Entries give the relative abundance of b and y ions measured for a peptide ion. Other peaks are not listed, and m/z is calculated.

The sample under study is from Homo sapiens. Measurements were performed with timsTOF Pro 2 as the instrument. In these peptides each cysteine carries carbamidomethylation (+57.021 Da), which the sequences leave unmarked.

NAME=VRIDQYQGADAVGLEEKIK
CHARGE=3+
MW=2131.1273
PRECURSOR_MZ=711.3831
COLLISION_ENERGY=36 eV
|mass/charge|I|Annotation|
|---|---|---|
|256.177|358|b2|
|388.208|663|b6^2|
|388.292|166|y3|
|408.745|700|y7^2|
|452.238|800|b7^2|
|480.749|612|b8^2|
|484.288|608|b4|
|493.798|358|y9^2|
|516.267|85|b9^2|
|517.334|173|y4|
|551.311|406|y10^2|
|573.781|332|b10^2|
|609.299|321|b11^2|
|612.346|679|b5|
|615.340|288|y12^2|
|646.377|284|y5|
|658.833|557|b12^2|
|759.461|229|y6|
|775.410|601|b6|
|816.483|999|y7|
|903.468|498|b7|
|915.551|339|y8|
|960.490|295|b8|
|986.588|254|y9|
|993.518|387|b18^2|
|1031.527|653|b9|
|1101.615|206|y10|
|1146.554|354|b10|
|1172.652|638|y11|
|1217.591|442|b11|
|1229.674|258|y12|
|1316.659|170|b12|
|1357.732|88|y13|
|1373.681|92|b13|

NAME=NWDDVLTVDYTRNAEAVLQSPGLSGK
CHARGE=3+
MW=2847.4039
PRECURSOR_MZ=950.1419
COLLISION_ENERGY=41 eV
|mass/charge|I|Annotation|
|---|---|---|
|301.130|999|b2|
|531.183|900|b4|
|630.252|579|b5|
|645.357|701|y7|
|763.918|701|y15^2|
|773.415|572|y8|
|896.910|427|b15^2|
|985.568|412|y10|
|1053.545|961|y20^2|
|1159.621|671|y22^2|
|1217.135|488|y23^2|
|1274.648|785|y24^2|
|1279.630|458|b23^2|

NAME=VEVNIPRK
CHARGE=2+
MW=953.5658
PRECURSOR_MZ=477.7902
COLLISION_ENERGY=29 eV
|mass/charge|I|Annotation|
|---|---|---|
|229.118|479|b2|
|303.214|147|y2|
|328.187|245|b3|
|400.267|281|y3|
|442.230|72|b4|
|513.351|317|y4|
|555.314|98|b5|
|627.394|317|y5|
|726.462|999|y6|
|855.505|250|y7|

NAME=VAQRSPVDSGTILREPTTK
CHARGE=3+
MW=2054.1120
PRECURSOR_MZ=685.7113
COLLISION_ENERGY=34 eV
|mass/charge|I|Annotation|
|---|---|---|
|422.748|309|y7^2|
|427.230|381|b8^2|
|446.261|560|y4|
|549.781|473|b11^2|
|575.304|232|y5|
|601.841|999|y11^2|
|731.405|236|y6|
|738.426|314|b7|
|740.915|357|b14^2|
|800.931|463|y15^2|
|805.436|290|b15^2|
|844.489|405|y7|
|853.453|145|b8|
|904.487|299|b17^2|
|955.010|463|b18^2|
|957.573|410|y8|
|997.506|391|b10|
|1058.620|217|y9|
|1098.554|270|b11|
|1115.642|294|y10|

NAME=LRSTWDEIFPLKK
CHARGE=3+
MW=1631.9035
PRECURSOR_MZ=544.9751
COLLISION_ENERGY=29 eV
|mass/charge|I|Annotation|
|---|---|---|
|275.208|521|y2|
|316.710|508|y5^2|
|373.252|685|y6^2|
|380.193|508|b6^2|
|388.292|564|y3|
|437.773|413|y7^2|
|444.714|590|b7^2|
|458.272|469|b4|
|485.345|672|y4|
|495.287|443|y8^2|
|501.256|685|b8^2|
|632.413|844|y5|
|644.352|400|b5|
|745.497|612|y6|
|759.378|935|b6|
|760.417|487|y12^2|
|874.540|297|y7|
|888.421|999|b7|
|989.567|530|y8|
|1001.505|745|b8|
|1148.573|310|b9|
|1358.710|228|b11|

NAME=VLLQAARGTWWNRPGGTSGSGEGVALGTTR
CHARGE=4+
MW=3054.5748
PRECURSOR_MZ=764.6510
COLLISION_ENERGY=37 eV
|mass/charge|I|Annotation|
|---|---|---|
|213.160|974|b2|
|326.244|787|b3|
|452.248|483|y9^2|
|596.302|525|y13^2|
|752.374|914|y17^2|
|830.424|364|y18^2|
|960.511|999|y10|
|1073.525|898|y21^2|
|1141.575|406|b22^2|

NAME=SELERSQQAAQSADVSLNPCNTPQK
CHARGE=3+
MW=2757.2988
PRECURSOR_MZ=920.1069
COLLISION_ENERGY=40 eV
|mass/charge|I|Annotation|
|---|---|---|
|422.703|982|y7^2|
|473.272|728|y4|
|550.770|787|b10^2|
|614.799|660|b11^2|
|615.310|203|b5|
|658.315|737|b12^2|
|686.830|999|y12^2|
|702.342|440|b6|
|747.345|618|y6|
|751.348|872|b14^2|
|800.882|898|b15^2|
|829.894|491|y15^2|
|830.400|610|b7|
|844.398|449|b16^2|
|844.398|466|y7|
|957.961|643|b18^2|
|958.441|914|y8|
|958.459|212|b8|
|1029.496|491|b9|
|1071.525|872|y9|
|1072.505|610|y20^2|
|1100.533|491|b10|
|1143.524|677|b21^2|
|1150.556|85|y21^2|
|1158.557|660|y10|
|1194.048|847|b22^2|
|1257.626|542|y11|
|1315.624|339|b12|
|1372.653|517|y12|
|1386.661|770|b13|
|1443.690|491|y13|
|1530.722|152|y14|
|1600.756|161|b15|

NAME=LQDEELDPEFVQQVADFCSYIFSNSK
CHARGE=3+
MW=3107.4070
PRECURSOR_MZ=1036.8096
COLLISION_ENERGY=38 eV
|mass/charge|I|Annotation|
|---|---|---|
|348.190|600|y6^2|
|357.177|525|b3|
|435.220|497|y4|
|582.288|999|y5|
|615.262|572|b5|
|695.372|393|y6|
|728.346|722|b6|
|833.383|537|y14^2|
|843.373|479|b7|
|858.436|525|y7|
|897.412|572|y15^2|
|940.426|179|b8|
|945.468|589|y8|
|946.946|404|y16^2|
|1020.480|768|y17^2|
|1069.468|352|b9|
|1105.498|312|y9|
|1133.528|531|y19^2|
|1191.041|214|y20^2|
|1216.537|283|b10|
|1252.567|699|y10|
|1315.605|133|b11|
|1367.594|387|y11|
|1438.631|473|y12|
|1443.664|352|b12|
|1537.699|237|y13|
|1670.791|300|b14|

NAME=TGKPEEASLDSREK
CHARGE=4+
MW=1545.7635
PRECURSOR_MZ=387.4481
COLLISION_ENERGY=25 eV
|mass/charge|I|Annotation|
|---|---|---|
|287.171|361|b3|
|519.289|856|y4|
|634.315|999|y5|
|713.346|714|b7|
|747.400|714|y6|
|834.432|176|y7|
|905.469|420|y8|
|1034.511|336|y9|
|1163.554|999|y10|

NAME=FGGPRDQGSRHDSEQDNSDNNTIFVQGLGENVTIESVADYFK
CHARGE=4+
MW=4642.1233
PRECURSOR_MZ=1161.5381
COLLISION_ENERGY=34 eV
|mass/charge|I|Annotation|
|---|---|---|
|572.271|851|y4|
|586.795|92|y10^2|
|643.309|814|y5|
|829.409|287|y7|
|871.436|999|y16^2|
|958.452|389|y8|
|1071.536|768|y9|
|1165.599|204|y21^2|
|1172.583|657|y10|
|1437.693|749|y26^2|
|1565.204|518|b29^2|

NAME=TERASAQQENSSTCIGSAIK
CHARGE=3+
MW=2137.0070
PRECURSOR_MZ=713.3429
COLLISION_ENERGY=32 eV
|mass/charge|I|Annotation|
|---|---|---|
|387.199|631|b3|
|458.236|437|b4|
|475.287|160|y5|
|501.236|999|b9^2|
|545.268|756|b5|
|558.257|770|b10^2|
|569.282|666|y11^2|
|588.372|631|y6|
|601.773|902|b11^2|
|616.305|583|b6|
|697.833|749|y13^2|
|744.363|513|b7|
|748.402|527|y7|
|775.829|486|b14^2|
|832.371|638|b15^2|
|849.450|527|y8|
|860.881|347|b16^2|
|872.422|534|b8|
|936.482|298|y9|
|1001.465|520|b9|
|1023.514|555|y10|
|1115.508|770|b10|
|1137.557|631|y11|
|1266.599|305|y12|

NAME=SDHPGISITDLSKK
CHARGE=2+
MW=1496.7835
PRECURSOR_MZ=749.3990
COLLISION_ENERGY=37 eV
|mass/charge|I|Annotation|
|---|---|---|
|340.125|999|b3|
|362.240|411|y3|
|475.324|458|y4|
|494.199|224|b5|
|590.351|448|y5|
|607.283|514|b6|
|691.398|453|y6|
|694.315|303|b7|
|804.483|401|y7|
|807.400|266|b8|
|891.515|518|y8|
|908.447|299|b9|
|1004.599|476|y9|
|1023.474|430|b10|
|1061.620|565|y10|
|1136.558|173|b11|
|1158.673|625|y11|
|1223.590|322|b12|
|1295.732|219|y12|
|1351.685|159|b13|

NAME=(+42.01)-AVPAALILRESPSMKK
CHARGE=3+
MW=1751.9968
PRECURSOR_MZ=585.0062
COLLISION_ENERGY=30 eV
|mass/charge|I|Annotation|
|---|---|---|
|452.250|402|b5|
|590.333|597|y5|
|594.842|639|y10^2|
|674.385|65|b13^2|
|686.903|857|y12^2|
|722.421|420|y13^2|
|770.948|999|y14^2|
|1188.677|378|y10|